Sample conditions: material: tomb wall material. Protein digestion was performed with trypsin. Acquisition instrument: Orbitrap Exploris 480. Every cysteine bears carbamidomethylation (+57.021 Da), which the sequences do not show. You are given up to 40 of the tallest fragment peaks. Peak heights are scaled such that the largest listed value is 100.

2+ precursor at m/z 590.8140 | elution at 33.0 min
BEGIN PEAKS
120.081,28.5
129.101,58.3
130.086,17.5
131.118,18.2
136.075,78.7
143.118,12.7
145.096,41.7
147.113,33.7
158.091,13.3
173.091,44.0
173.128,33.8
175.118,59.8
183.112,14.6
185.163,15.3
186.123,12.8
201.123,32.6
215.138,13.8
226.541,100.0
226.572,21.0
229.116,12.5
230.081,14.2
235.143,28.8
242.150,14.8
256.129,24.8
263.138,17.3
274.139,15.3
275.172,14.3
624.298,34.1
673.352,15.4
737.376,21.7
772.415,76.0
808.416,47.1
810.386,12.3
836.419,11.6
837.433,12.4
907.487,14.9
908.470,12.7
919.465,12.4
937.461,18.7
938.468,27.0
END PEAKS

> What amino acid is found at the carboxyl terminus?
K, that is, lysine.

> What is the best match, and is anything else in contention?
TATVALGEYQK (confidence 99%)

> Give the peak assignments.
y1-H2O = 129.101 | y1-NH3 = 130.086 | imm(Y) = 136.075 | a2 = 145.096 | y1 = 147.113 | b2 = 173.091 | internal ALG = 242.150 | b3-H2O = 256.129 | b3 = 274.139 | y2 = 275.172 | y5 = 624.298 | y6 = 737.376 | y7 = 808.416 | y8 = 907.487